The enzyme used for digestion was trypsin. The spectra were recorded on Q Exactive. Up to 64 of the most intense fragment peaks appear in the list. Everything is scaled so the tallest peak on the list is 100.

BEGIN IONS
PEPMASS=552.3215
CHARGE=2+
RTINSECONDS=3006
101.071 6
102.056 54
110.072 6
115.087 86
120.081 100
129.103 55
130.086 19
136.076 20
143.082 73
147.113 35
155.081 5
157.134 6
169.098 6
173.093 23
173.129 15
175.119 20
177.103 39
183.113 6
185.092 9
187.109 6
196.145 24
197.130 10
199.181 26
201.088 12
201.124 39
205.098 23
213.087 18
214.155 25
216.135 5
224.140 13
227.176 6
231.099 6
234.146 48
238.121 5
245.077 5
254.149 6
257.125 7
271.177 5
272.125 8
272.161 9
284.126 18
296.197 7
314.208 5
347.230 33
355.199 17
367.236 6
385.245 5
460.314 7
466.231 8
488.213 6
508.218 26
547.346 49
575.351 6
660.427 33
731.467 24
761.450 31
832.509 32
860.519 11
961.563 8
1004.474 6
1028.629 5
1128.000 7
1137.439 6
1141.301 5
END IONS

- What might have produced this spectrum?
  AAETALSLLSK, 0.99

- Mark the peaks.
  115.09 is a2, 143.08 is b2, 129.10 is y1-H2O, 102.06 is imm(E), 547.35 is y5, 234.15 is y2, 147.11 is y1, 347.23 is y3, 660.43 is y6, 832.51 is y8, 731.47 is y7, 130.09 is y1-NH3, 272.16 is int(ALS), 272.13 is b3, 961.56 is y9, 296.20 is int(LSL-H2O), 460.31 is y4, 254.15 is int(ALS-H2O), 385.25 is int(ALSL), 314.21 is int(LSL), 216.14 is y2-H2O